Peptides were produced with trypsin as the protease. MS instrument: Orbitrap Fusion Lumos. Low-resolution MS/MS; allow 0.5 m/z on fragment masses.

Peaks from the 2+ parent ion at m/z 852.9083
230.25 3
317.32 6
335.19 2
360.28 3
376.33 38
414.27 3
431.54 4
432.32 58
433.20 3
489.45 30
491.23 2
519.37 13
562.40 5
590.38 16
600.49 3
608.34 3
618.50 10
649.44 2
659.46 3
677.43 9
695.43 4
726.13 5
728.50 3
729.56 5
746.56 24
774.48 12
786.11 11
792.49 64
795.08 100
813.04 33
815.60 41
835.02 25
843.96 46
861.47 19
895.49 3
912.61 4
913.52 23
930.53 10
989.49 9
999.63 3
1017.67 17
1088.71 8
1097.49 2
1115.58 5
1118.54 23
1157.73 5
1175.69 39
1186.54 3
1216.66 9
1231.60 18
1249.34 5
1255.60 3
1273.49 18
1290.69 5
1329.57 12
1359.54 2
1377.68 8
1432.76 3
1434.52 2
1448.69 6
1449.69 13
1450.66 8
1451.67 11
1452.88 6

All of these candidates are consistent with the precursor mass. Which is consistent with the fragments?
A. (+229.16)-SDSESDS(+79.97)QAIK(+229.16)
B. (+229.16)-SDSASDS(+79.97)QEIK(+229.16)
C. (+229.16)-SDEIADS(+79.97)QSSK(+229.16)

Option B: (+229.16)-SDSASDS(+79.97)QEIK(+229.16).

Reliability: confident
Peak assignments: 317.32 -> b1; 376.33 -> y1; 414.27 -> b2-H2O; 432.32 -> b2; 433.20 -> b2 iso1; 489.45 -> y2; 491.23 -> a3; 519.37 -> b3; 562.40 -> a4; 590.38 -> b4; 600.49 -> y3-H2O; 618.50 -> y3; 649.44 -> a5; 659.46 -> b5-H2O; 677.43 -> b5; 728.50 -> y4-H2O; 729.56 -> y4-NH3; 746.56 -> y4; 774.48 -> b6-H2O; 792.49 -> b6; 815.60 -> y5-H3PO4; 843.96 -> prec-H2O²⁺; 861.47 -> b7-H3PO4; 895.49 -> y5-H2O; 913.52 -> y5; 930.53 -> y6-H3PO4; 989.49 -> b8-H3PO4; 1017.67 -> y7-H3PO4; 1088.71 -> y8-H3PO4; 1115.58 -> y7; 1118.54 -> b9-H3PO4; 1175.69 -> y9-H3PO4; 1186.54 -> y8; 1216.66 -> b9; 1231.60 -> b10-H3PO4; 1255.60 -> y9-H2O; 1273.49 -> y9; 1290.69 -> y10-H3PO4; 1329.57 -> b10